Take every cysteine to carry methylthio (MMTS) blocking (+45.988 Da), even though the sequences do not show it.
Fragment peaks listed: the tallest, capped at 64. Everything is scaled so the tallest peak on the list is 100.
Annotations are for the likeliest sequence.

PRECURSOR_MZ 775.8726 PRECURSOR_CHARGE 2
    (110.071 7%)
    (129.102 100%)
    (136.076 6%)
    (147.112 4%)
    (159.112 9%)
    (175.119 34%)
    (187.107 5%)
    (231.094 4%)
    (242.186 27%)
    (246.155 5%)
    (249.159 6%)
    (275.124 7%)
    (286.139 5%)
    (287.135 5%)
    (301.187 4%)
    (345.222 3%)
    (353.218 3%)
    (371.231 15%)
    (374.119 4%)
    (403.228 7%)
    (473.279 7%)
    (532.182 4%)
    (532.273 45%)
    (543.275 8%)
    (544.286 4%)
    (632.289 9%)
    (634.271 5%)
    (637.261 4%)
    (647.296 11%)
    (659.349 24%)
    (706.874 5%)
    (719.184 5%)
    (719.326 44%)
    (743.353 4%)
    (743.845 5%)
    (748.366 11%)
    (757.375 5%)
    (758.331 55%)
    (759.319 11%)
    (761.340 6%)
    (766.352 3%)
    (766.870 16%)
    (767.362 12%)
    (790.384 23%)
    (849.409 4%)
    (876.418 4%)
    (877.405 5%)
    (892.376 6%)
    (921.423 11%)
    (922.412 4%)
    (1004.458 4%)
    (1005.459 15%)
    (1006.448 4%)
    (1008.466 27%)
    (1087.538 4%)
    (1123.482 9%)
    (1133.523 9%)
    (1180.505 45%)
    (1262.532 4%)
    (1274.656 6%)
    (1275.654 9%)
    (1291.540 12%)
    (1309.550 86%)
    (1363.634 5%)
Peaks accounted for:
1309.55,y12
1180.51,y11
719.33,y13²⁺
175.12,y1
1008.47,y9
242.19,b2
659.35,y6
790.38,y7
766.87,prec-H2O²⁺
371.23,b3
767.36,prec-NH3²⁺
1291.54,y12-H2O
921.42,y8
1123.48,y10
543.28,b5
473.28,y4
761.34,b7
892.38,b8
246.16,y2
353.22,b3-H2O
345.22,y3
Interpretation: LKEGDSMMGEQVAR (99%)
Chemical formula: C62H107N19O23S2
Precursor error: +5.0 ppm
Bond coverage: 12 of 13
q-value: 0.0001
Protein: Prostaglandin reductase 1 (Ptgr1, P97584)
Protein positions: 57-70
Species: Rattus norvegicus
Precursor neutral mass: 1549.731 Da

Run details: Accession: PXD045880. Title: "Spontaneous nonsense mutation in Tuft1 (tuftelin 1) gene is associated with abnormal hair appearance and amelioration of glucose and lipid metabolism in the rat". This sample is of Rattus norvegicus origin. Conditions of this sample: strain: BXH6 recombinant inbred; material: liver; genotype: wild type. Proteins were subjected to digestion with trypsin. The fragmentation method was HCD, and the measurements were made on Orbitrap Exploris 480.